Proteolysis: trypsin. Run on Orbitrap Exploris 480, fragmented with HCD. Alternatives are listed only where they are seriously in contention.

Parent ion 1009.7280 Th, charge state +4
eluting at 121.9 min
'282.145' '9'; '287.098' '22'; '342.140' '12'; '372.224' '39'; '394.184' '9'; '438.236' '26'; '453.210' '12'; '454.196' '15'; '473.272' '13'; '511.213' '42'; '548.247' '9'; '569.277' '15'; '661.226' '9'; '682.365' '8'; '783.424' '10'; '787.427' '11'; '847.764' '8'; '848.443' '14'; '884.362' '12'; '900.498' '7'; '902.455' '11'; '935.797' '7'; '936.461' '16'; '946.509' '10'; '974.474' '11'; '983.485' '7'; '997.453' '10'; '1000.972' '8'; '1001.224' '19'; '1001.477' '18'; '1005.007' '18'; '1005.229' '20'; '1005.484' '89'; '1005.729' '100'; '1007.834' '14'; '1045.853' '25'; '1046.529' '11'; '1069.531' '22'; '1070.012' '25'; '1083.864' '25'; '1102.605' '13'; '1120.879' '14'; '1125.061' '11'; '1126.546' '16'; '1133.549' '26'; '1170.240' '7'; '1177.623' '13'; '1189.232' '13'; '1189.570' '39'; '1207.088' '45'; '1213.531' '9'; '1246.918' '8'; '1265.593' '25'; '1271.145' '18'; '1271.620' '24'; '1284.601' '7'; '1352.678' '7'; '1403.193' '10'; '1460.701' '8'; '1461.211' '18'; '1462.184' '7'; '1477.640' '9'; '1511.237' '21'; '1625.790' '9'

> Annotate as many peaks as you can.
438.24 = y4; 569.28 = y5 +M; 682.37 = y6 +L; 983.49 = y9 +ETA; 783.42 = y14++; 1005.01 = y18++; 1069.53 = y19++ +E; 1133.55 = y20++ +Q; 1207.09 = y21++ +F; 1271.15 = y22++ +K; 847.76 = y22+++; 1352.68 = y23++ +Y; 1403.19 = y24++ +T; 935.80 = y24+++; 1460.70 = y25++ +D; 1511.24 = y26++ +T; 1007.83 = y26+++; 1083.86 = y28+++ +DI; 1126.55 = y29+++ +Q; 1170.24 = y30+++ +M; 1189.23 = y31+++ +G; 1265.59 = y34+++ +GGD; 1125.06 = y20-NH3++; 282.15 = b3-NH3; 453.21 = b5-H2O; 454.20 = b5-NH3; 511.21 = b6-NH3; 884.36 = b9-H2O; 997.45 = b10-H2O; 1213.53 = b12-H2O; 1477.64 = b14-H2O; 1462.18 = b26-NH3++; 1005.23 = precursor-H2O++++; 1005.48 = precursor-NH3++++; 287.10 = int GGDG; 1005.73 = precursor-NH3++++ isotope; 1189.57 = y31+++ isotope; 1461.21 = y25++ isotope

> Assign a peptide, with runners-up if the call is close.
QIGGDGMQDITDTYKFQEGQEEERLALETALMYGAK, probability 0.99

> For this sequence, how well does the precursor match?
The theoretical m/z is 1009.7292, which gives an error of -1.2 ppm.

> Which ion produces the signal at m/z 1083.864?
m/z 1083.864 corresponds to y28+++, i.e. the last 28 residues (DITDTYKFQEGQEEERLALETALMYGAK), charge 3+.

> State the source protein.
Coagulation factor XIII A chain (F13a1, Q8BH61), residues 469 to 504.

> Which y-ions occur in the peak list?
y4, y5, y6, y9, y14, y18, y19, y20, y21, y22, y23, y24, y25, y26, y28, y29, y30, y31 and y34.